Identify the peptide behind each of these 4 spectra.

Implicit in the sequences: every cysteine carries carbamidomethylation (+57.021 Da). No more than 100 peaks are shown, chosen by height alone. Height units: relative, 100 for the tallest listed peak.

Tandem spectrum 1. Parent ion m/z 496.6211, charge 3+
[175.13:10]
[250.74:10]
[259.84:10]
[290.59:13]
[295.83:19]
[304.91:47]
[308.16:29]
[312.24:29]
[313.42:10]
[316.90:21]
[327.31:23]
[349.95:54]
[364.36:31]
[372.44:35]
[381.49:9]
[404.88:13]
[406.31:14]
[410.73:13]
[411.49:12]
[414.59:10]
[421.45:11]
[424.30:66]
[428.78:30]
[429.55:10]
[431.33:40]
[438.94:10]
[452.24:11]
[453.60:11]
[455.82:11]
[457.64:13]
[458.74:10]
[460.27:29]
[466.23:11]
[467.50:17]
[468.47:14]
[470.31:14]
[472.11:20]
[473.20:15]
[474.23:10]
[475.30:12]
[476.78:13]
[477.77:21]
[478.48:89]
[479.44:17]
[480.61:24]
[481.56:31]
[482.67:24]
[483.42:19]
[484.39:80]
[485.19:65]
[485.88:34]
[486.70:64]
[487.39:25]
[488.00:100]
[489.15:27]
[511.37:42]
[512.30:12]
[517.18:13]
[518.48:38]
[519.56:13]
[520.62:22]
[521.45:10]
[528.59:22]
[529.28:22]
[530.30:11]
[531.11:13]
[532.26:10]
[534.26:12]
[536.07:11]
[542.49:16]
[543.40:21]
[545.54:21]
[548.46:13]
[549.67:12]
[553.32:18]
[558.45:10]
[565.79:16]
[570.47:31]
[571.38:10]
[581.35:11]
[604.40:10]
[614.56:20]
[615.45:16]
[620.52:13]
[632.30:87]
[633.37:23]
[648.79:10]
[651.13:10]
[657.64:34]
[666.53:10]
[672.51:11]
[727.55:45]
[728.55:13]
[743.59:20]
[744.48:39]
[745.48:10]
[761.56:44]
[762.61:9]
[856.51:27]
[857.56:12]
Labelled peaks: 431.33 is y(3), 518.48 is y(4), 632.30 is y(5), 761.56 is y(6), 381.49 is y(6)^2, 486.70 is y(8)^2, 727.55 is b(7), 364.36 is b(7)^2, 856.51 is b(8), 428.78 is b(8)^2, 485.88 is b(9)^2, 519.56 is y(4) M+1, 633.37 is y(5) M+1, 728.55 is b(7) M+1, 762.61 is y(6) M+1, 857.56 is b(8) M+1
Candidate peptides: {"GIR[Label:13C(6)]PSPLENSLHR[Label:13C(6)]": "95%"}
Elemental formula: C51[13C]12H106N22O19; Precursor error: +0.5 ppm; Bond coverage: 5 of 12

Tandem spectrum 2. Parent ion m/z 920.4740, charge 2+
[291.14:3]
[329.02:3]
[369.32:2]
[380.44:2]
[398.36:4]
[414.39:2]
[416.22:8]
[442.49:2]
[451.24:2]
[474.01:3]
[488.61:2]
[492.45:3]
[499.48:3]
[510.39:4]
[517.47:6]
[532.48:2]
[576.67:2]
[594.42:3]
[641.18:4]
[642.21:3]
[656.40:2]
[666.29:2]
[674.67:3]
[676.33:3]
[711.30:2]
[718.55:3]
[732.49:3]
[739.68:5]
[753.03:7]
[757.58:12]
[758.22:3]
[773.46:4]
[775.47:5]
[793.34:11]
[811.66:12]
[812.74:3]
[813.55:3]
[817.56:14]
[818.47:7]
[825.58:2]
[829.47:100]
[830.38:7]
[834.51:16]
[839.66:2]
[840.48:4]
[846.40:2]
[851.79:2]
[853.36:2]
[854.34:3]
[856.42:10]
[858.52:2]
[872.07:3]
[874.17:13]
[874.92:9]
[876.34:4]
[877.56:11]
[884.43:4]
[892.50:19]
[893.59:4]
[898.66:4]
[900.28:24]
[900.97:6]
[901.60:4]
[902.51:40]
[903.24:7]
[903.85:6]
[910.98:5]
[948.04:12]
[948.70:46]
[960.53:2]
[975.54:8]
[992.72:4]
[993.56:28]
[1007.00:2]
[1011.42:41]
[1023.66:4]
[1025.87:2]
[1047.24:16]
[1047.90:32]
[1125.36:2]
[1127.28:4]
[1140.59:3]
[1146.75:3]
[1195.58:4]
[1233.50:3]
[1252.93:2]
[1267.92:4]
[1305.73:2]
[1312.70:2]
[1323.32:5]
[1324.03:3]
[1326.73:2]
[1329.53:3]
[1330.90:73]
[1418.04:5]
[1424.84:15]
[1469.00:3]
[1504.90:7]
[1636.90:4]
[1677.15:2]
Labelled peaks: 948.70 is y(9), 1047.90 is y(10), 1146.75 is y(11), 1330.90 is y(13), 1504.90 is y(15), 834.51 is y(16)^2, 510.39 is b(5), 793.34 is b(8), 892.50 is b(9), 817.56 is y(8)-H2O, 1312.70 is y(13)-H2O, 676.33 is b(7)-H2O, 775.47 is b(8)-H2O, 893.59 is b(9) M+1
Candidate peptides: {"TAYSSPSVVLPSQTPDGK[Label:13C(6)]": "90%"}
Elemental formula: C74[13C]6H128N20O29; Precursor error: -1.2 ppm; Bond coverage: 6 of 17

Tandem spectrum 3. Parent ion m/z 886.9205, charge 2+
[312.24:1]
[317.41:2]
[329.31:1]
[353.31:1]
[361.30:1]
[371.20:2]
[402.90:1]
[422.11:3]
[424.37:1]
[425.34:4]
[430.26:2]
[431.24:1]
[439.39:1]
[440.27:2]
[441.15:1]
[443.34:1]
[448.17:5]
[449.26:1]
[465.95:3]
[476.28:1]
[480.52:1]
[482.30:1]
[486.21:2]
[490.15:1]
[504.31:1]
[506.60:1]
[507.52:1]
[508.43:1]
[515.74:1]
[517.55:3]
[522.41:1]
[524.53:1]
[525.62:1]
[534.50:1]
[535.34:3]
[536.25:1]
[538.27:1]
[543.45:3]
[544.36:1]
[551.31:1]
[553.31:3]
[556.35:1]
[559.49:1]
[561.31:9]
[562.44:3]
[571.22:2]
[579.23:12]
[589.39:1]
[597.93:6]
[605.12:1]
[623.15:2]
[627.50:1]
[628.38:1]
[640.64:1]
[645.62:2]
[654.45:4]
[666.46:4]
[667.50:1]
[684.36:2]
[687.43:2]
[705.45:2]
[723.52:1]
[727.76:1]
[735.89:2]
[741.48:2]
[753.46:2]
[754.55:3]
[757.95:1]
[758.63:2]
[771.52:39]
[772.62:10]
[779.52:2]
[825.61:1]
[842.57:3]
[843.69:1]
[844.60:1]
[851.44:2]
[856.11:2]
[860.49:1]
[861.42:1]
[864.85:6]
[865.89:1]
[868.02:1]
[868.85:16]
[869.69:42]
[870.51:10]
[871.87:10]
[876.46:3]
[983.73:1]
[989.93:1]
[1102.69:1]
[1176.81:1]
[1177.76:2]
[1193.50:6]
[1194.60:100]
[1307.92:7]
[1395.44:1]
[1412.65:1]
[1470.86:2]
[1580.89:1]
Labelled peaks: 754.55 is y(6), 869.69 is y(7), 1194.60 is y(10), 597.93 is y(10)^2, 1307.92 is y(11), 654.45 is y(11)^2, 735.89 is y(12)^2, 579.23 is b(5), 851.44 is y(7)-H2O, 1177.76 is y(10)-NH3, 448.17 is b(4)-H2O, 561.31 is b(5)-H2O, 876.46 is a(8), 870.51 is y(7) M+1
Candidate peptides: {"NTSYIPNNDNCLSVR[Label:13C(6)]": "99%"}
Elemental formula: C66[13C]6H115N23O27S; Precursor error: +0.5 ppm; Bond coverage: 5 of 14

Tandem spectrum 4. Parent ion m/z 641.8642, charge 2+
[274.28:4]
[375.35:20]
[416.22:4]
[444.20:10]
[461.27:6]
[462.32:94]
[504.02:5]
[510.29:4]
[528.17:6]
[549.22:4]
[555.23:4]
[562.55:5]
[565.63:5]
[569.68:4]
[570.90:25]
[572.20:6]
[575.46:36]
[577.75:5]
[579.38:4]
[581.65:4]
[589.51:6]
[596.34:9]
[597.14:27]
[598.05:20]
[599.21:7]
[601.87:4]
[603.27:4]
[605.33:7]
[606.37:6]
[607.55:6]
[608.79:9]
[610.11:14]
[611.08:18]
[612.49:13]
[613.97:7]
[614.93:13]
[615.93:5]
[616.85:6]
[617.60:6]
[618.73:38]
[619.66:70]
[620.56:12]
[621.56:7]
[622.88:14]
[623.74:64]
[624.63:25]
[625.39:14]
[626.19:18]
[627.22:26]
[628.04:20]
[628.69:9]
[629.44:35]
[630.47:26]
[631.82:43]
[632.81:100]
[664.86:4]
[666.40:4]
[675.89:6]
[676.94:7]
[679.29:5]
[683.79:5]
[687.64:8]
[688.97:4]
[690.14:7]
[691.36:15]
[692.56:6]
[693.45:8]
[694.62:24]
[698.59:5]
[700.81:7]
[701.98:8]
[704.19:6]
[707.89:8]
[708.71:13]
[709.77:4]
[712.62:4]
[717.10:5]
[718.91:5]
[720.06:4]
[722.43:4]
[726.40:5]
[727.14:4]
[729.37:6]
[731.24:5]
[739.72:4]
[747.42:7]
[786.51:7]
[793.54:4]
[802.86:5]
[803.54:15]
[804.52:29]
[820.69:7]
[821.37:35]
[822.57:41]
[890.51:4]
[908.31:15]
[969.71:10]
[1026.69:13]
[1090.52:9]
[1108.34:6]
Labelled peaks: 694.62 is y(6), 822.57 is y(7), 969.71 is y(8), 1026.69 is y(9), 570.90 is y(10)^2, 461.27 is b(5), 804.52 is y(7)-H2O, 444.20 is b(5)-NH3, 572.20 is b(6)-NH3, 632.81 is precursor-H2O^2
Candidate peptides: {"AANGFQLISTVR[Label:13C(6)]": "98%"}
Elemental formula: C50[13C]6H93N17O17; Precursor error: +0.1 ppm; Bond coverage: 5 of 11

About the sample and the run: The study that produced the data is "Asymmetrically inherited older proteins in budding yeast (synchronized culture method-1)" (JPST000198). Derived from Saccharomyces cerevisiae. The study looks for older proteins that are asymmetrically kept by budding yeast mother cells during division. Cells were synchronized in G1 with alpha-factor mating pheromone, then grown through one cycle while newly made proteins were labelled with a stable isotope amino acid. Mother and daughter cells were then separated and analysed in three datasets, each split into fractions. Proteins were digested with trypsin. The mass spectrometer used for acquisition was LTQ Orbitrap. Expect fragment mass errors of up to 0.5 m/z.